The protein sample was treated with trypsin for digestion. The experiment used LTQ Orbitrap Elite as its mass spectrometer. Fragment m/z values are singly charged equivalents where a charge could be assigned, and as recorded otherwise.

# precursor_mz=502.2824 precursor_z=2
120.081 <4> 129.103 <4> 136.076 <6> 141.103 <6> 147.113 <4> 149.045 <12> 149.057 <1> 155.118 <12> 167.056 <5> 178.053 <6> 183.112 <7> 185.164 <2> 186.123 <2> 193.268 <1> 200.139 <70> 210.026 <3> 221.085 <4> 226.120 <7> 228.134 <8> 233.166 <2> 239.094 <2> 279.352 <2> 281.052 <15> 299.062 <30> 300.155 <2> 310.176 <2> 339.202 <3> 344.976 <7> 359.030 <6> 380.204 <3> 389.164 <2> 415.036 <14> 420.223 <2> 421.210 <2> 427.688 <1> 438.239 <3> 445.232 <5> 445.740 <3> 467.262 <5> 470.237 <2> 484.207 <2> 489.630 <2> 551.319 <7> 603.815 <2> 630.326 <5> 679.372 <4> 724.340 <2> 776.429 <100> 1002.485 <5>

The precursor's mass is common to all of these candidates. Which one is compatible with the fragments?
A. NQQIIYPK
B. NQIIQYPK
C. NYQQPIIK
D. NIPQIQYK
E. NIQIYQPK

The peptide is NIPQIQYK (D). Matches (b and y ions) = 1 for A, 1 for B, 1 for C, 7 for D and 3 for E.

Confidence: very high
Assigned peaks: y1-H2O+ 129.103 | immonium Y 136.076 | y1+ 147.113 | a2+ 200.139 | int(PQ) 226.120 | b2+ 228.134 | y2+ 310.176 | int(IPQ) 339.202 | y6-NH3++ 380.204 | y3-H2O+ 420.223 | y3-NH3+ 421.210 | y3+ 438.239 | int(PQIQ) 467.262 | y4+ 551.319 | int(PQIQY) 630.326 | y5+ 679.372 | y6+ 776.429